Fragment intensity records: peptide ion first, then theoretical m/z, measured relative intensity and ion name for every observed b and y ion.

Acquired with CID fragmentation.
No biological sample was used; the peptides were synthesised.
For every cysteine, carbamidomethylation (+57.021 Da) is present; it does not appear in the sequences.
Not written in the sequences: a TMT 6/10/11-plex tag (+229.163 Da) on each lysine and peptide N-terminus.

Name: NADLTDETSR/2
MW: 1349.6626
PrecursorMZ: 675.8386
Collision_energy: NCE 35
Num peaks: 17
262.151 2 y2
344.213 13 b1
363.199 21 y3
415.250 9 b2
492.241 89 y4
530.277 90 b3
607.268 4 y5
643.361 72 b4
708.316 5 y6
744.409 11 b5
821.400 78 y7
859.436 100 b6
936.427 12 y8
988.478 27 b7
1007.464 12 y9
1089.526 8 b8
1176.558 7 b9

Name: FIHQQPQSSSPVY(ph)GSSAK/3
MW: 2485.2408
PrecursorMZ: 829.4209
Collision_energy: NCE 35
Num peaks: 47
311.192 1 y4++
314.194 2 b3++
376.276 35 y1
377.239 13 b1
378.224 6 b4++
442.253 25 b5++
447.313 16 y2
461.218 2 y6++
490.323 14 b2
510.752 5 y7++
534.345 21 y3
554.809 30 b7++
559.278 81 y8++
598.325 19 b8++
602.794 31 y9++
621.377 18 y4
627.382 29 b3
641.841 10 b9++
646.310 10 y10++
678.398 56 y5
685.357 36 b10++
689.826 12 y11++
733.883 8 b11++
753.856 14 y12++
755.440 26 b4
783.417 44 b12++
802.382 79 y13++
866.411 9 y14++
883.499 100 b5
904.932 27 b13++
921.428 44 y6
930.441 6 y15++
933.443 16 b14++
976.959 5 b15++
980.552 5 b6
998.970 5 y16++
1020.496 11 y7
1055.512 7 y17++
1108.610 11 b7
1117.549 76 y8
1195.642 4 b8
1204.581 20 y9
1282.674 5 b9
1291.613 7 y10
1369.706 18 b10
1378.645 9 y11
1603.757 4 y13

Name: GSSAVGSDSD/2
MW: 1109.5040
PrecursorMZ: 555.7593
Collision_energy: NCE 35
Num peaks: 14
221.077 11 y2
336.104 10 y3
374.224 12 b2
423.136 7 y4
461.256 5 b3
480.157 100 y5
532.293 43 b4
579.226 28 y6
631.361 61 b5
650.263 7 y7
688.383 10 b6
737.295 2 y8
775.415 24 b7
890.442 14 b8

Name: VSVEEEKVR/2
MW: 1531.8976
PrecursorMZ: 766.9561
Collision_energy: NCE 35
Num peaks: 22
274.187 2 y2
329.239 36 b1
380.748 2 y4++
416.271 27 b2
445.269 14 y5++
509.790 2 y6++
515.339 22 b3
559.324 6 y7++
602.840 6 y8++
630.366 28 b7++
631.445 51 y3
644.382 98 b4
679.900 47 b8++
760.488 25 y4
773.424 19 b5
889.530 78 y5
902.467 44 b6
1018.573 35 y6
1117.641 25 y7
1204.673 100 y8
1259.725 14 b7
1358.793 48 b8

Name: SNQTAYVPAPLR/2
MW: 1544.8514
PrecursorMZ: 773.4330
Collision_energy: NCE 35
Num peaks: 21
317.202 8 b1
385.256 11 y3
431.245 10 b2
456.293 3 y4
553.346 71 y5
558.314 1 y10++
559.304 19 b3
615.336 2 y11++
652.414 23 y6
660.351 27 b4
731.389 38 b5
815.477 23 y7
886.515 30 y8
894.452 85 b6
987.562 32 y9
993.520 100 b7
1090.573 3 b8
1115.621 13 y10
1161.610 25 b9
1229.664 19 y11
1371.747 10 b11